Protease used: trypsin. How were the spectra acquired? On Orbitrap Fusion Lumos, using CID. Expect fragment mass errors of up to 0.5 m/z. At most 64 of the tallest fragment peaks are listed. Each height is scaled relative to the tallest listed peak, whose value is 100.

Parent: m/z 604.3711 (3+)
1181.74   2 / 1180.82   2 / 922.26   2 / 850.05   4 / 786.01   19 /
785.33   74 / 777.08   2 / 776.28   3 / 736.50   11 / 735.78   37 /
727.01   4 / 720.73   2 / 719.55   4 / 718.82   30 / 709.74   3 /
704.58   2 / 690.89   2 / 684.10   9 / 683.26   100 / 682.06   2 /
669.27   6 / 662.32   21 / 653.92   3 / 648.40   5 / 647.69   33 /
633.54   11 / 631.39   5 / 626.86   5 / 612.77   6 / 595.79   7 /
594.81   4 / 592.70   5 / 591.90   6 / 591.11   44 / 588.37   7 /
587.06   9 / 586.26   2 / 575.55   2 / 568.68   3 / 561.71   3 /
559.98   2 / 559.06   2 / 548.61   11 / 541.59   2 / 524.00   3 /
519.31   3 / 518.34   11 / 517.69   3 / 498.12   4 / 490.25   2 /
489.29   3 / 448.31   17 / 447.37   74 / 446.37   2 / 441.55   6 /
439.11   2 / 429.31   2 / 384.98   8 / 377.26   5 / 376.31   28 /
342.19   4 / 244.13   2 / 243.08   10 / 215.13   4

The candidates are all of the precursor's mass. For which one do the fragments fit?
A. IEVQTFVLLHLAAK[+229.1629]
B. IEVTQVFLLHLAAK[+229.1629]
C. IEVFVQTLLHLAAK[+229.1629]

Choice C, IEVFVQTLLHLAAK[+229.1629].

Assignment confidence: near certain, 99%
Fragment assignments: b12++ (683.26), y2 (447.37), y12++ (785.33), b10++ (591.11), y11++ (735.78), b11++ (647.69), b13++ (718.82), y1 (376.31), y10++ (662.32), y2 iso1 (448.31), y3 (518.34), y8++ (548.61), b2 (243.08), y5++ (384.98), b5 (588.37), y1 iso1 (377.26), y4 (631.39), a2 (215.13), b3 (342.19), b4 (489.29), y3 iso1 (519.31), y2-H2O (429.31), b10 (1180.82)